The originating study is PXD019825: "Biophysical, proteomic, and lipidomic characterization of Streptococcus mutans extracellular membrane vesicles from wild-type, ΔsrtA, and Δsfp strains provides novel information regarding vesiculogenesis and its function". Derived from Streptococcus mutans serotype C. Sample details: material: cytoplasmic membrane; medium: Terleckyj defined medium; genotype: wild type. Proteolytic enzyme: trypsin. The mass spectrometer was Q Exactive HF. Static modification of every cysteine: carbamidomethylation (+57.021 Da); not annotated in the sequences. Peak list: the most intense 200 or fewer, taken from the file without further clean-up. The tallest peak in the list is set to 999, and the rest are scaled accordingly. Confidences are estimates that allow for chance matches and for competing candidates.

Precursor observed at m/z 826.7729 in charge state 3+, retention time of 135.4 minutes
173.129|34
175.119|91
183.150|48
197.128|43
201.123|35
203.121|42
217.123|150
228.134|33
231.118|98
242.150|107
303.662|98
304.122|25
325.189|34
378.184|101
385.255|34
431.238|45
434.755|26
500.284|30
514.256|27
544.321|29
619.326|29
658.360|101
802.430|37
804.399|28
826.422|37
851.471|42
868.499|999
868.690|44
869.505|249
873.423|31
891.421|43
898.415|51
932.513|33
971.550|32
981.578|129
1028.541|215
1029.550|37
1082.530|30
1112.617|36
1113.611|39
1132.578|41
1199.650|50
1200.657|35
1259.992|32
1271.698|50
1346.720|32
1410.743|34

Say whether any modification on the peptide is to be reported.
No modifications to list.

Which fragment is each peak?
173.13 SL-CO internal | 175.12 y1 | 201.12 SL internal | 203.12 a2 | 228.13 LN internal | 231.12 b2 | 242.15 LQ internal | 325.19 PLN internal | 378.18 b3 | 431.24 y4 | 434.76 y8²⁺ | 544.32 y5 | 619.33 b5 | 658.36 y6 | 804.40 b8 | 851.47 y8-NH3 | 868.50 y8 | 869.51 y8 M+1 | 873.42 b9-H2O | 891.42 b9 | 981.58 y9 | 1112.62 y10 | 1132.58 b11 | 1199.65 y11 | 1200.66 y11 M+1 | 1346.72 y12

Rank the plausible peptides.
#1 VMFLQGGASLQFSMLPLNLAQGR (confident)